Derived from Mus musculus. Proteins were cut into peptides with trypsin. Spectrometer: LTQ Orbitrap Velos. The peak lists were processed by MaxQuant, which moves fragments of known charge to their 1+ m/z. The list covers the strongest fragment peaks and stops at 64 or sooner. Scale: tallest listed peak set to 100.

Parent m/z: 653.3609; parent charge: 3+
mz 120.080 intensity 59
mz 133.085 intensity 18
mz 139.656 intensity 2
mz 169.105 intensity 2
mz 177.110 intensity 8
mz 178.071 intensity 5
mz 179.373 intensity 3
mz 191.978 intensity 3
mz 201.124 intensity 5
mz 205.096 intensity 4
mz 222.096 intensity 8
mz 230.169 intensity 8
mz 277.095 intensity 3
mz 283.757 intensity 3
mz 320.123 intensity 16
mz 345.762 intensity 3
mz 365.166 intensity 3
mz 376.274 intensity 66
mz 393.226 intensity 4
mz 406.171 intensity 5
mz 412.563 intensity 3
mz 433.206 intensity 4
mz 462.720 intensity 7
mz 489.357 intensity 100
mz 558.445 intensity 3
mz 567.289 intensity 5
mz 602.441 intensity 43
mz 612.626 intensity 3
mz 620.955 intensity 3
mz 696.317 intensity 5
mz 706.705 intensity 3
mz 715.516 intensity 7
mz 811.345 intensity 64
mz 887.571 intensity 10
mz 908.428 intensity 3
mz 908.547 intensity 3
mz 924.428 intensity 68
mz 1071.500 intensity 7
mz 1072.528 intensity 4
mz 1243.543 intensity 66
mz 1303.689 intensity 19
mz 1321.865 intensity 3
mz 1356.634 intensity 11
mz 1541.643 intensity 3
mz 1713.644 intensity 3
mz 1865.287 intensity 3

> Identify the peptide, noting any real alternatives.
(+229.16)-YC(+71.04)EDLFGDLLLK(+229.16), confident, 99%

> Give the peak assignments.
[(120.080, "F immonium"), (205.096, "FG internal"), (230.169, "tag ion"), (320.123, "FGD internal"), (376.274, "y1"), (433.206, "DLFG internal"), (489.357, "y2"), (602.441, "y3"), (696.317, "b3"), (811.345, "b4"), (887.571, "y6"), (924.428, "b5"), (1071.500, "b6"), (1243.543, "b8"), (1356.634, "b9")]

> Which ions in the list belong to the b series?
b3, b4, b5, b6, b8 and b9.

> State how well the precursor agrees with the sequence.
The calculated value is m/z 653.3618, and the resulting error is -1.4 ppm.